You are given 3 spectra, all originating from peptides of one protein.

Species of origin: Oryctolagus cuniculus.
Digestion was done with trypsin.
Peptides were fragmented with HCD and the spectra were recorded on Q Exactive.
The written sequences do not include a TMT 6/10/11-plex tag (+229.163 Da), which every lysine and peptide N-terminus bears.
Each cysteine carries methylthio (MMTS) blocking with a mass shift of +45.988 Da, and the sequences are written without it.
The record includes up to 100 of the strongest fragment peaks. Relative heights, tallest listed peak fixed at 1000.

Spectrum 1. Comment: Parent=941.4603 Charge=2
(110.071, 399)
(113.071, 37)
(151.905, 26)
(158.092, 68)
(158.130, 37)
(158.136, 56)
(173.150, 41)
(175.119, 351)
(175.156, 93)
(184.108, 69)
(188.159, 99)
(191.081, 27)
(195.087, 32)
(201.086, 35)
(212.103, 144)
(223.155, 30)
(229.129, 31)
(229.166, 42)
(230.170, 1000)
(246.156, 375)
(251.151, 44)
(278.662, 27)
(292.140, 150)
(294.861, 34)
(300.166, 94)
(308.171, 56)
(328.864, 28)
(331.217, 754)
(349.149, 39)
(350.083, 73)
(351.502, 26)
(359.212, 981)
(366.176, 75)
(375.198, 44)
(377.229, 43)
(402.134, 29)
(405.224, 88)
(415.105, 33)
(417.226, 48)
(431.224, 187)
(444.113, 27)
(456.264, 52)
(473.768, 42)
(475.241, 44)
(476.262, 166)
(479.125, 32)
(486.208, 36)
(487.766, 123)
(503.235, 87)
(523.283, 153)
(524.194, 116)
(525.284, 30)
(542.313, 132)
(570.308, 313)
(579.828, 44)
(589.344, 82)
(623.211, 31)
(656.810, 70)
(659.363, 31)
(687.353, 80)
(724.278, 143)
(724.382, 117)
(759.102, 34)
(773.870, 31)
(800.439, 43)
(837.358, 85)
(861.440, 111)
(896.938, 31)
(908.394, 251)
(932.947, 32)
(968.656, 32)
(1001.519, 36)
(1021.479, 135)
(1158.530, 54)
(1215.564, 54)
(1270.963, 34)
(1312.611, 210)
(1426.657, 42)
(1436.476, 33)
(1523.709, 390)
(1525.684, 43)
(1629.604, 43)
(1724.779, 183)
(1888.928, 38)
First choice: EPNPGHLAIAECEAR (99%)
Fragment annotation: 230.170 is tag ion, 359.212 is b1, 331.217 is a1, 110.071 is immonium H, 1523.709 is y14, 246.156 is y2, 175.119 is y1, 570.308 is b3, 908.394 is y8, 1312.611 is y12, 476.262 is internal PGHLA, 523.283 is b8^2, 292.140 is internal PGH, 212.103 is internal PN, 724.278 is y6, 1021.479 is y9, 542.313 is a3, 487.766 is b7^2, 724.382 is b5, 524.194 is y4, 861.440 is b6, 405.224 is internal PGHL, 503.235 is internal PNPGH, 837.358 is y7, 589.344 is internal PGHLAI, 366.176 is internal PNPG, 350.083 is internal AEC, 656.810 is y12^2, 184.108 is internal PN-28, 158.092 is y1-17, 308.171 is internal GHL, 1158.530 is y10, 1215.564 is y11, 456.264 is b2, 375.198 is y3, 579.828 is b9^2, 251.151 is internal HL, 1426.657 is y13, 201.086 is internal AE, 932.947 is precursor-17^2, 195.087 is internal GH, 479.125 is internal AECE, 229.129 is y2-17, 223.155 is internal HL-28

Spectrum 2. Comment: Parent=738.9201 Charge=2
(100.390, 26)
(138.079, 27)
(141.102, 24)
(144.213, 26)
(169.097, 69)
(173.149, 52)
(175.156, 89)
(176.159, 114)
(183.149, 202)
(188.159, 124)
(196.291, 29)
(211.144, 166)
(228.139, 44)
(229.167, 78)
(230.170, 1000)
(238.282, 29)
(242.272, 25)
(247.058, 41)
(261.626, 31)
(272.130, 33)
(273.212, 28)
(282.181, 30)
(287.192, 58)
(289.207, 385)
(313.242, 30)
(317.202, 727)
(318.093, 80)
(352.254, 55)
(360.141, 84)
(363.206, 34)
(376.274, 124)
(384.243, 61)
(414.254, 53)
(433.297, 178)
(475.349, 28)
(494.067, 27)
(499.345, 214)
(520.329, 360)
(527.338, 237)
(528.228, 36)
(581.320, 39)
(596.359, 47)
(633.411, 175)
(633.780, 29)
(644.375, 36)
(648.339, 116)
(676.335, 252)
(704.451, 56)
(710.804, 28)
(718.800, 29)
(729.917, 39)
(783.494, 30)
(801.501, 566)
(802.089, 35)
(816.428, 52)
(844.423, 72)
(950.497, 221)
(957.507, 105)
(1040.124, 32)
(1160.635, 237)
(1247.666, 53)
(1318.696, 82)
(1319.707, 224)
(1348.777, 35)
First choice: SPICPALSGK (99%)
Fragment annotation: 230.170 is tag ion, 317.202 is b1, 801.501 is y6, 289.207 is a1, 520.329 is y3, 676.335 is b4, 527.338 is b3, 1160.635 is y9, 950.497 is y7, 499.345 is a3, 183.149 is internal PI-28, 433.297 is y2, 633.411 is y4, 211.144 is internal PI, 376.274 is y1, 648.339 is a4, 957.507 is b7, 360.141 is internal PIC, 318.093 is internal CPA, 844.423 is b6, 169.097 is internal PA, 704.451 is y5, 414.254 is b2, 816.428 is a6, 247.058 is internal CP, 729.917 is precursor-18^2, 528.228 is internal PICPA, 783.494 is y6-18, 282.181 is internal PAL, 141.102 is internal PA-28

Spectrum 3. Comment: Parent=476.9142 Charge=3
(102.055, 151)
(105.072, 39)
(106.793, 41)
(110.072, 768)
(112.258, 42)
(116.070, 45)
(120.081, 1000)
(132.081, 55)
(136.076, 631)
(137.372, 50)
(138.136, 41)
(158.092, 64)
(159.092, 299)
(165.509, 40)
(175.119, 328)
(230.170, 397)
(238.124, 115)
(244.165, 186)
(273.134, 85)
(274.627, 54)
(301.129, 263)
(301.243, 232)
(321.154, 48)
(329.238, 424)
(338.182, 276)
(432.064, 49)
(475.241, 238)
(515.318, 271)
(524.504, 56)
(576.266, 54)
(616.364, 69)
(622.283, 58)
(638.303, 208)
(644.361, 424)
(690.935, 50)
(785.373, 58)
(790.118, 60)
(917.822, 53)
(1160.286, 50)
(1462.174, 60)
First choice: VWEFYHYR (99%)
Fragment annotation: 120.081 is immonium F, 110.072 is immonium H, 136.076 is immonium Y, 644.361 is b3, 329.238 is b1, 230.170 is tag ion, 175.119 is y1, 159.092 is immonium W, 338.182 is y2, 515.318 is b2, 301.129 is internal YH, 475.241 is y3, 301.243 is a1, 638.303 is y4, 102.055 is immonium E, 238.124 is y3^2, 273.134 is internal YH-28, 616.364 is a3, 158.092 is y1-17, 785.373 is y5, 321.154 is y2-17

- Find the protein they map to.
  NAD-dependent protein deacylase sirtuin-5, mitochondrial (SIRT5, A0A5F9CZ57).

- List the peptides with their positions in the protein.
  VWEFYHYR (98-105), EPNPGHLAIAECEAR (113-127), SPICPALSGK (178-187).

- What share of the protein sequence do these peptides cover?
  The peptides cover 33 of the 429 residues, i.e. 8%.